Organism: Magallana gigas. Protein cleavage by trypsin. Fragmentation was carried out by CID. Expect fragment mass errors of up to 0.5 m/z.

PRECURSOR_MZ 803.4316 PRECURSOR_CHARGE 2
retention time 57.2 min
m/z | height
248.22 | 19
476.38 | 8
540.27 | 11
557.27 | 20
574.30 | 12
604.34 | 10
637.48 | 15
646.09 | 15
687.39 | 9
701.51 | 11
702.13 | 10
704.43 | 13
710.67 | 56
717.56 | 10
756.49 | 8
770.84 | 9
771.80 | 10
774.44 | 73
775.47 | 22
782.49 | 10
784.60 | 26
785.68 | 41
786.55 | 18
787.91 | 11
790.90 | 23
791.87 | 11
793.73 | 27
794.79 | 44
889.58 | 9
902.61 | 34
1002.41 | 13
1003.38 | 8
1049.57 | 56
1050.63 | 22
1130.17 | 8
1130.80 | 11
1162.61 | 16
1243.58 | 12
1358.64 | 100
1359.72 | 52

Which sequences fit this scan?
GEEQIFKGLQLDTK, confident

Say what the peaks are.
248.22 [y2], 476.38 [y4], 540.27 [b5-17], 557.27 [b5], 604.34 [y5], 646.09 [y11(2+)], 687.39 [b6-17], 701.51 [y12-18(2+)], 704.43 [b6], 710.67 [y12(2+)], 717.56 [y6], 756.49 [y7-18], 774.44 [y7], 775.47 [y7 M+1], 794.79 [precursor-18(2+)], 889.58 [b8], 902.61 [y8], 1002.41 [b9], 1003.38 [b9 M+1], 1049.57 [y9], 1050.63 [y9 M+1], 1130.80 [b10], 1162.61 [y10], 1243.58 [b11], 1358.64 [b12], 1359.72 [b12 M+1]

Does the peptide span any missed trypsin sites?
The sequence shows 1: after K7.